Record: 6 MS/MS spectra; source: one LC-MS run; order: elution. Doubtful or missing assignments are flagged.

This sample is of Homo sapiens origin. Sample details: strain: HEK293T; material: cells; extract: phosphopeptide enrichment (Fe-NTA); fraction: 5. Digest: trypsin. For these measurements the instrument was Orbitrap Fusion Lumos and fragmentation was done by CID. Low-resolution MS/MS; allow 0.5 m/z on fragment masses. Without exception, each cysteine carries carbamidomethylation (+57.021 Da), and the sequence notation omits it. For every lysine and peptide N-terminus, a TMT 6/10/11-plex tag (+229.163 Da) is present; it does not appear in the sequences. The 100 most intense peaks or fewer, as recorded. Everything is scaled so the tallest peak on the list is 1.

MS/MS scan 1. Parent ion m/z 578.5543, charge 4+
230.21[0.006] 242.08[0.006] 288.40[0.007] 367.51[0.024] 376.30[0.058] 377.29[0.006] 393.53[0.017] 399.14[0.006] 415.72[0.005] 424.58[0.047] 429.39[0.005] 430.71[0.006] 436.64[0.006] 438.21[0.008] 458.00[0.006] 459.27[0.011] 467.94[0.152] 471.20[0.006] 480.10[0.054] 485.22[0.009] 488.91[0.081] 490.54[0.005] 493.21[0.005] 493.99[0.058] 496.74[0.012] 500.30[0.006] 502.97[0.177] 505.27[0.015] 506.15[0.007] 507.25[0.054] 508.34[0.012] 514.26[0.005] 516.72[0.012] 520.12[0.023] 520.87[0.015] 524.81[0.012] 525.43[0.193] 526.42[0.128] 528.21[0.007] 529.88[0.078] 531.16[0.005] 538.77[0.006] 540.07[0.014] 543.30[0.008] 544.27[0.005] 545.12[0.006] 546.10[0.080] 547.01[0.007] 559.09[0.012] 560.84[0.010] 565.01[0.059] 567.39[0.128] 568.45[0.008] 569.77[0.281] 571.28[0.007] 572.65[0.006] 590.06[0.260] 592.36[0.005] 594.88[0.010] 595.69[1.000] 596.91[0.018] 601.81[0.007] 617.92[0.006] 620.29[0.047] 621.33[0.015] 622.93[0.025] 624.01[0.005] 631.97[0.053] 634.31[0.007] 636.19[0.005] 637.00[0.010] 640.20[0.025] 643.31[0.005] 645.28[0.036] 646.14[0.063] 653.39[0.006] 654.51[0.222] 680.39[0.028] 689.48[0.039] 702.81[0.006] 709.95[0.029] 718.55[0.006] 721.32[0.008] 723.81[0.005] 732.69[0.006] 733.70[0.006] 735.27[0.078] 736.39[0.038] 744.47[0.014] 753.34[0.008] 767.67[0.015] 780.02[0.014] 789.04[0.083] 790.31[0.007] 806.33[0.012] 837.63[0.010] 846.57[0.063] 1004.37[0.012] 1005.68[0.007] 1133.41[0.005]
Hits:
- YNLDAS[-18.0106]EEEDSNKK	possible
- YNLDASE[-18.0106]EEDSNKK	unlikely
- YNLDASEE[-18.0106]EDSNKK	unlikely
Labelled peaks under the best match: y6(2+) 590.06 | y7(2+) 654.51 | y5(2+) 525.43 | b7(2+) 502.97 | y4(2+) 467.94 | b8(2+) 567.39 | y10(2+) 789.04 | b4 735.27 | y11(2+) 846.57 | y1 376.30 | b2 507.25 | b9(2+) 631.97 | b3 620.29 | b10(2+) 689.48 | b4 M+1 736.39 | y7-18(2+) 645.28 | y8-18(2+) 709.95 | b10-18(2+) 680.39 | b9-18(2+) 622.93 | y2(2+) 367.51 | b3 M+1 621.33 | b2 M+1 508.34 | y1 M+1 377.29

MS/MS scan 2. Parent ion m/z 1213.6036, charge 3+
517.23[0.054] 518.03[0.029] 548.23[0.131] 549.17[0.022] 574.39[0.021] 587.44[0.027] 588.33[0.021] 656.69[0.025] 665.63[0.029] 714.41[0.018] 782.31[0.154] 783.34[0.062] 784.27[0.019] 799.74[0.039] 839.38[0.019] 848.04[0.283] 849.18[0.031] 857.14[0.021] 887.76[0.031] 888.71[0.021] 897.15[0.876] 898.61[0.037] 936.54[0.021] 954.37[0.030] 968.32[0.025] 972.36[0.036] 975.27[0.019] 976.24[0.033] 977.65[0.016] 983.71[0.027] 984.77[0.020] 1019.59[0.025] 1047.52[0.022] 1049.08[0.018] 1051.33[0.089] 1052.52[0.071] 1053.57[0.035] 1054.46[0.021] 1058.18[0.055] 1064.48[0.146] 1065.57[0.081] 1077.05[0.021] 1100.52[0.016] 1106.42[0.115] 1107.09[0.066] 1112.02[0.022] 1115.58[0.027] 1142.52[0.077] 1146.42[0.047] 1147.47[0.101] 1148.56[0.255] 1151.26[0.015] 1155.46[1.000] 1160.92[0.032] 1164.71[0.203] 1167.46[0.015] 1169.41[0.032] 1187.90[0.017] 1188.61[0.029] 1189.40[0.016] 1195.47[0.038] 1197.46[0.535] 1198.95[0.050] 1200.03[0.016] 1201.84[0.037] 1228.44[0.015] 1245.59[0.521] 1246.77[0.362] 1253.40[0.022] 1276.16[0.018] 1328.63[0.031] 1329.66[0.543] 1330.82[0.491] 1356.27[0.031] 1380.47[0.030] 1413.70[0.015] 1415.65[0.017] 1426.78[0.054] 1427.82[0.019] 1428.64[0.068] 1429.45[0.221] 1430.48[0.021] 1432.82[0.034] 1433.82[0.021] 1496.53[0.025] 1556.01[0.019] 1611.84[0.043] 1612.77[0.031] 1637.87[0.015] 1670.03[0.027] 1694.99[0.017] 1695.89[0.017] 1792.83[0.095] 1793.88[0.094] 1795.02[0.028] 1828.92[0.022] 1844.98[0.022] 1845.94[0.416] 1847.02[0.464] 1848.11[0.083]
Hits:
- APQQQPPPQQPPPPQ[+0.9840]PPPQQPPPPPS[+79.9663]YSPAR	unlikely
- APQQQPPPQQPPPPQPPPQQPPPPPSYS[+79.9663]PAR at M+1	unlikely
- APQQQPPPQQPPPPQPPPQQ[+0.9840]PPPPPS[+79.9663]YSPAR	unlikely
- APQQQPPPQQPPPPQPPPQ[+0.9840]QPPPPPS[+79.9663]YSPAR	unlikely
Labelled peaks under the best match: y21(2+) 1155.46 | y16(2+) 897.15 | b10 1329.66 | b20(2+) 1197.46 | y11 1245.59 | b10 M+1 1330.82 | y11 M+1 1246.77 | y16-98(2+) 848.04 | y10 1148.56 | y26(2+) 1429.45 | b5 782.31 | y11-98 1147.47 | y16 1792.83 | y16 M+1 1793.88 | y9 1051.33 | y9 M+1 1052.52 | b5 M+1 783.34 | y20-98(2+) 1058.18 | b11 1426.78 | y8 954.37 | y30(2+) 1670.03 | b15-18 1828.92 | y11-98(2+) 574.39 | b11 M+1 1427.82

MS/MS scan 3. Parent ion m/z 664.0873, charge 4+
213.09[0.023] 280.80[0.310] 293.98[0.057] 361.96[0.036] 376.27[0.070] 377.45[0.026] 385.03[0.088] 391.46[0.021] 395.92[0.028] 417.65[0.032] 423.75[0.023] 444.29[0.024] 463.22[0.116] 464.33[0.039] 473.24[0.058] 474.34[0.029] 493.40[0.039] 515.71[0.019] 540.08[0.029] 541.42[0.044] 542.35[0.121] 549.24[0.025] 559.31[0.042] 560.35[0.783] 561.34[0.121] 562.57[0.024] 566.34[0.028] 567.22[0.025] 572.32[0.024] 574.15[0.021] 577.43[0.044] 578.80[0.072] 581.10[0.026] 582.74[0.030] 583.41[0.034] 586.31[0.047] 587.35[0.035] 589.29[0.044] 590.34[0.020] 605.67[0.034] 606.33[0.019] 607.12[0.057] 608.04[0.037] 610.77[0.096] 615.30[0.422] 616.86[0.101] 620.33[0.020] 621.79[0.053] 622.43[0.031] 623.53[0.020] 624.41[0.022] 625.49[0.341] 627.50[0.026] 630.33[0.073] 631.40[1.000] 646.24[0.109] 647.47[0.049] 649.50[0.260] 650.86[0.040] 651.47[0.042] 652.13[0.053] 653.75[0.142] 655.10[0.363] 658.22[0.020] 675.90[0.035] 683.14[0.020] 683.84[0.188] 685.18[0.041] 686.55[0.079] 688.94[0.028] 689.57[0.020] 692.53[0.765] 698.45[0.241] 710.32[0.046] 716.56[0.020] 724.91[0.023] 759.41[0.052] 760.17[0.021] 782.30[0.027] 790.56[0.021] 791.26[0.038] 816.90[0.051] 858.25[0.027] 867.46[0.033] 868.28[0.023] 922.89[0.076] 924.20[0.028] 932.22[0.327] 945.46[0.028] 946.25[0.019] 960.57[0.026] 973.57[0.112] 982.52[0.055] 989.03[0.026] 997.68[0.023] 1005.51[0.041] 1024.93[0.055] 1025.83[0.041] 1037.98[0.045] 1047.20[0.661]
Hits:
- MTSLETKTS[+79.9663]DTETEPSK at M+1	likely
- MTSLETKT[+79.9663]SDTETEPSK at M+1	unlikely
Labelled peaks under the best match: y3 560.35 | b14(2+) 1047.20 | b7(2+) 625.49 | b12(2+) 932.22 | y3(2+) 280.80 | y10-98(2+) 653.75 | y3 M+1 561.34 | y3-18 542.35 | y2 463.22 | b13-18(2+) 973.57 | y1 376.27 | y2 M+1 464.33 | b3 549.24 | y5 790.56

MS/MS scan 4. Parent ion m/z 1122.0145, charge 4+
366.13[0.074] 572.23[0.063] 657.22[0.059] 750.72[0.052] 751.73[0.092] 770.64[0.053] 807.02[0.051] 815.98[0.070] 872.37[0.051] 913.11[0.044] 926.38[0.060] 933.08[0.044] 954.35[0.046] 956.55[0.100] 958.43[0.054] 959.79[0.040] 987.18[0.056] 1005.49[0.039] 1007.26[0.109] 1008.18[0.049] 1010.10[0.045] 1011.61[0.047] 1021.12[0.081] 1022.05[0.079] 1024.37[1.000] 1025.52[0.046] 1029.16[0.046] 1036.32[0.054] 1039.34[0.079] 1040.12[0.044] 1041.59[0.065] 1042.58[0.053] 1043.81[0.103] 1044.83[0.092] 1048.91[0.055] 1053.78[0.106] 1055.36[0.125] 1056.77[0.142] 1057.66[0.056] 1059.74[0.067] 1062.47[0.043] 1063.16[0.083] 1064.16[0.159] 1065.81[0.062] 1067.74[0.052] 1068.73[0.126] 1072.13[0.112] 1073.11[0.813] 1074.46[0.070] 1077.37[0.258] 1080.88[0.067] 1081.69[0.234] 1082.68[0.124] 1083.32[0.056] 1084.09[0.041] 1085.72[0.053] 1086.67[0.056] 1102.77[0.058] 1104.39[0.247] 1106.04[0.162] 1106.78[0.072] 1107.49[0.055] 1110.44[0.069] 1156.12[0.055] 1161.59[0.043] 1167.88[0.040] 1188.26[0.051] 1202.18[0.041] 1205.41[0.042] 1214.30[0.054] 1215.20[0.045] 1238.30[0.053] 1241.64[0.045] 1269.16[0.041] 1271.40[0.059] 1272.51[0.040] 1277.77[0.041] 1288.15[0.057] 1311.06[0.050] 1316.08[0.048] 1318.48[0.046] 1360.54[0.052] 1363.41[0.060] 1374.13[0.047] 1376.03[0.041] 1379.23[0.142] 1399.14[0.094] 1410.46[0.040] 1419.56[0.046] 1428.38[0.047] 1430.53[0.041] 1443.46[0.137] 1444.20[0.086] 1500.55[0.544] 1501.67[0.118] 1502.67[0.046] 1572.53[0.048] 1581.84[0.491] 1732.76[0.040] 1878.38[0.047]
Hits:
- IKEEPVS[+79.9663]EEGEEDEEQEAEEEPM[+15.9949]DTSPSGLHSK at M+1	probable
- IKEEPVS[+79.9663]EEGEEDEEQ[+0.9840]EAEEEPM[+15.9949]DTSPSGLHSK	unlikely
Labelled peaks under the best match: y26(2+) 1581.84 | b21-98(2+) 1443.46 | y26(3+) or b5 1055.36 | b13-98(2+) 956.55 | y12(2+) 751.73 | y24-18(2+) 1444.20 | b14-98(2+) 1021.12 | y8 1041.59 | b17-98(2+) 1214.30 | y20(2+) 1238.30 | y8 M+1 1042.58 | b15-98(2+) 1085.72

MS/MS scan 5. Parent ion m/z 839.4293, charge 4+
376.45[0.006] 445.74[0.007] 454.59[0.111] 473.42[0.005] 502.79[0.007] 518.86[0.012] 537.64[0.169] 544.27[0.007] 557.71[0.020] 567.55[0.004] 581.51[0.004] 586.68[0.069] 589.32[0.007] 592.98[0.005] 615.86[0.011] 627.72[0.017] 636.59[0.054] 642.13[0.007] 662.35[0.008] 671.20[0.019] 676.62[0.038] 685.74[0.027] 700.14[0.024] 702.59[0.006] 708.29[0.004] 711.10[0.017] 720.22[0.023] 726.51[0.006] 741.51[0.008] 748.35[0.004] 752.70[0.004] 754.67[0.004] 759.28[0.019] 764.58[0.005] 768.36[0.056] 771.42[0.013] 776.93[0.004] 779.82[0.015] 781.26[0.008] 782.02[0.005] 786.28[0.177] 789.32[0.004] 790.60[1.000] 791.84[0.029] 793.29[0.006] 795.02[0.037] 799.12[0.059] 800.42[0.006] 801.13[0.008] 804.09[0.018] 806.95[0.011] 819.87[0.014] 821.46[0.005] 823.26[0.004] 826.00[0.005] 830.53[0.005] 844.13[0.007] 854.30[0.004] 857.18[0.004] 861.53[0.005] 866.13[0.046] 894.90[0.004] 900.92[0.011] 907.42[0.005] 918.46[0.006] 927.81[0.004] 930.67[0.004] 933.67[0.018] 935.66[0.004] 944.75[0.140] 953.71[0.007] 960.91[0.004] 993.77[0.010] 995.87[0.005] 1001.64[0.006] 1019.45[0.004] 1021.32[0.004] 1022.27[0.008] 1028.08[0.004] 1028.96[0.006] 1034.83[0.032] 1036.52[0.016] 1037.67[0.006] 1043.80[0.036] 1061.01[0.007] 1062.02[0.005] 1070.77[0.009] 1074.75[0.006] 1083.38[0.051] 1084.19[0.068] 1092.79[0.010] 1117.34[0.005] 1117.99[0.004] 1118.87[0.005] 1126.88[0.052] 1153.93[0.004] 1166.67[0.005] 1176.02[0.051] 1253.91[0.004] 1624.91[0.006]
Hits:
- AATAARPPAPPPAPQPPSPT[+79.9663]PS[+79.9663]PPRPTLAR at M+1	unlikely
- AATAARPPAPPPAPQ[+0.9840]PPS[+79.9663]PTPS[+79.9663]PPRPTLAR	unlikely
- AATAARPPAPPPAPQPPS[+79.9663]PTPS[+79.9663]PPRPTLAR at M+1	unlikely
- AATAARPPAPPPAPQPPS[+79.9663]PT[+79.9663]PSPPRPTLAR at M+1	unlikely
Labelled peaks under the best match: y10-98(2+) or y9(2+) 537.64 | y8(2+) 454.59 | y10(2+) 586.68 | y14-98(2+) 768.36 | y15(2+) 866.13 | b13(2+) 700.14 | y13-98(2+) 720.22

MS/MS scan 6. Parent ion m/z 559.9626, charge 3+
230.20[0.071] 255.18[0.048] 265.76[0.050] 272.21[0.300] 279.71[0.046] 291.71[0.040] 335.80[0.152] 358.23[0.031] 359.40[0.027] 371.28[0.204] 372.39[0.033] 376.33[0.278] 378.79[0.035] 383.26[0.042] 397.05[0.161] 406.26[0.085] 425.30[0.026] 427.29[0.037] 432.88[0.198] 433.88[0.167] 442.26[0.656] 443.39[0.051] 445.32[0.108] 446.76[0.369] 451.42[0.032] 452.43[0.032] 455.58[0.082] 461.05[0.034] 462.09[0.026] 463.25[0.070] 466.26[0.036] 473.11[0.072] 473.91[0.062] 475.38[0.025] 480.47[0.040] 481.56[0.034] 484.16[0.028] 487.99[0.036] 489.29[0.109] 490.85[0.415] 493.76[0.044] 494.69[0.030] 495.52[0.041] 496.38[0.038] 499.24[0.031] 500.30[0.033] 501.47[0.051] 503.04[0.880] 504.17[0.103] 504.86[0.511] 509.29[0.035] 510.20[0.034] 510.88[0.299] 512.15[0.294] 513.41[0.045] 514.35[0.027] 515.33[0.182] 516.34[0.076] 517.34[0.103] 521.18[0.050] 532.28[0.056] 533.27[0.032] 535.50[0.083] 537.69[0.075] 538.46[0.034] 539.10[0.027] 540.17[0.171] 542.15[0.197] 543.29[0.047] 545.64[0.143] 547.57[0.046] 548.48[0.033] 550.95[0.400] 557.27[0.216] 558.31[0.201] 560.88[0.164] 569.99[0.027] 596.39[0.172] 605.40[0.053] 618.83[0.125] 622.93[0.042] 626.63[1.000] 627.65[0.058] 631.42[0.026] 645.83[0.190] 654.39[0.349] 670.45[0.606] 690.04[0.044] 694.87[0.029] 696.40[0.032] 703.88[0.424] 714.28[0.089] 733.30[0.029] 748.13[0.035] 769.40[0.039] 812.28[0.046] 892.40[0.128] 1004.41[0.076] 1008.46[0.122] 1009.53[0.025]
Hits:
- QSISS[+79.9663]PVLDAVPR	likely
- QSIS[+79.9663]SPVLDAVPR	unlikely
- QS[+79.9663]ISSPVLDAVPR	unlikely
Labelled peaks under the best match: y4 442.26 | y6 670.45 | b7(2+) 504.86 | b11(2+) 703.88 | b10(2+) 654.39 | y2 272.21 | y10-98(2+) or b8-98(2+) 512.15 | y7-18(2+) 376.33 | y5 557.27 | y3 371.28 | y6(2+) 335.80 | b9(2+) 618.83 | b7 1008.46 | b2 445.32 | y9(2+) 517.34 | b6-98(2+) 406.26 | y4 M+1 443.39 | b5 812.28 | y7 769.40 | y3 M+1 372.39 | b1 358.23 | b7 M+1 1009.53